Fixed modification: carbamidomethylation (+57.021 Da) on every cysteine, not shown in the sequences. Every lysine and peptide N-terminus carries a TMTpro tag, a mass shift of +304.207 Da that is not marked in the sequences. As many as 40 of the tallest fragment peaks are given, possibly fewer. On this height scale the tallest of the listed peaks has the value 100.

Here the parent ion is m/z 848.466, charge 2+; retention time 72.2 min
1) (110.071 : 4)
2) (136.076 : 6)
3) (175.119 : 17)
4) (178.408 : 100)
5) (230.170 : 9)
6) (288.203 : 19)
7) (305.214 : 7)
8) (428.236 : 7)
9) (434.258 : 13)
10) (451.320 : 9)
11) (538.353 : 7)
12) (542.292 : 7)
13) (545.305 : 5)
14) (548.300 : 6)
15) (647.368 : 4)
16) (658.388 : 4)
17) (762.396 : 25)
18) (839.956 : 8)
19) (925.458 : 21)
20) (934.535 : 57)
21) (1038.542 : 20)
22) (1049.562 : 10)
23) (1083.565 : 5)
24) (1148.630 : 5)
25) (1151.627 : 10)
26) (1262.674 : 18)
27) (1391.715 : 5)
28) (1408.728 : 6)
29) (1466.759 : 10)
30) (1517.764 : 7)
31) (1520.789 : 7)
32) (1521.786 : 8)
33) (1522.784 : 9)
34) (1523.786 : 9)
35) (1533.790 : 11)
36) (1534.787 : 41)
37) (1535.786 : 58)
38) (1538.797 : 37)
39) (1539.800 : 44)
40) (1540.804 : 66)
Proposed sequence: ENVDYIIQELR
Posterior probability: 0.99
Not ruled out: none found
Mods: only the fixed ones; Formula: C69[13C]7H123N17[15N]2O24; Bonds covered: 9 of 10; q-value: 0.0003; Protein's organism: Homo sapiens; Order taken from the database: Q8-E9
Labelled peaks:
136.076,immonium Y
175.119,y_1
288.203,y_2
305.214,intact tag
434.258,b_1
545.305,y_4
548.300,b_2
647.368,b_3
658.388,y_5
762.396,b_4
839.956,p-NH3²⁺
925.458,b_5
934.535,y_7
1038.542,b_6
1049.562,y_8
1148.630,y_9
1151.627,b_7
1262.674,y_10
1408.728,b_9

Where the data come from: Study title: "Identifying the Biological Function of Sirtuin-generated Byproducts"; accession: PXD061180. The sample derives from Homo sapiens. Experimental condition: strain: HCT116; material: cell lysate; extract: soluble fraction after 48-58 °C heat gradient; multiplexed treatments: water control, O-acetyl-ADP-ribose, ADP-ribose, nicotinamide, NAD, AMP (1 mM each). Proteolytic enzyme: trypsin. Acquisition details: instrument Orbitrap Fusion Lumos, fragmentation HCD.